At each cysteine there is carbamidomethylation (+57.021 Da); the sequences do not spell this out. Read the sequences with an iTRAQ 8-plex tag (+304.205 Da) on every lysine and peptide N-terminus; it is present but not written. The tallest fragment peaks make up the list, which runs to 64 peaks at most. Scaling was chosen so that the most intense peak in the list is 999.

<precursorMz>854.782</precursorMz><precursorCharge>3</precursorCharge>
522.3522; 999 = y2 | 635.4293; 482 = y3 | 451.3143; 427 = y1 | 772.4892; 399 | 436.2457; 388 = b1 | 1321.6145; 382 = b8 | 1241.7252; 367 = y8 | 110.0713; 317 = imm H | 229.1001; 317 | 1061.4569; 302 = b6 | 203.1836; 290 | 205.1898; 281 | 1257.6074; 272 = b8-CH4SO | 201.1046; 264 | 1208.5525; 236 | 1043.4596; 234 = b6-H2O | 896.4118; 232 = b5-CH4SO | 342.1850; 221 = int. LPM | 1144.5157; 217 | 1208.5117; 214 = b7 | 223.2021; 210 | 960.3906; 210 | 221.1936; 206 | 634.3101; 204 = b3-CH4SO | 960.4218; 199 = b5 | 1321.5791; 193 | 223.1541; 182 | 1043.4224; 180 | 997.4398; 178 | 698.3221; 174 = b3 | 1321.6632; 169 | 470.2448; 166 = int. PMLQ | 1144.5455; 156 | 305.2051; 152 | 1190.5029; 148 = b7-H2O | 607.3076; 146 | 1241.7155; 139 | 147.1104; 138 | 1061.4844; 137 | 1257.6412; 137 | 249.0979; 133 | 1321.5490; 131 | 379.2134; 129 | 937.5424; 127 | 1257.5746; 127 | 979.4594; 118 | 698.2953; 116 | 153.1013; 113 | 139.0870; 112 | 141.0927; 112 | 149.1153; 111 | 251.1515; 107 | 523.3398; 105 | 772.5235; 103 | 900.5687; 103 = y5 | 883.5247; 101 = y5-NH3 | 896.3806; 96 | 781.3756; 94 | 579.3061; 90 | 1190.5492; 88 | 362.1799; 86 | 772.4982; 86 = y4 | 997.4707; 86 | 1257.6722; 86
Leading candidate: MM[Oxidation]DFDTFLPMLQHIAK
Certainty: 85%
Not ruled out: M[Oxidation]MDFDTFLPMLQHIAK, 10%
The site of the modification is ambiguous.
Modified residues: oxidation on M2
Chemical formula: C102[13C]14H184N26[15N]2O30S3
Calculated mass: 2561.3306 Da
Bond coverage: 11 of 15
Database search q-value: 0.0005
Taxon: Felis catus
Neutral mass: 2561.324 Da

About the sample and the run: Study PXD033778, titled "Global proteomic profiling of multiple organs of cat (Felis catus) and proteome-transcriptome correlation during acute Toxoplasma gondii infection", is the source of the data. The origin of the sample is Felis catus. Recorded for this sample: time: 7 days post-infection. Enzymatic digestion was performed using trypsin. Acquired on TripleTOF 5600.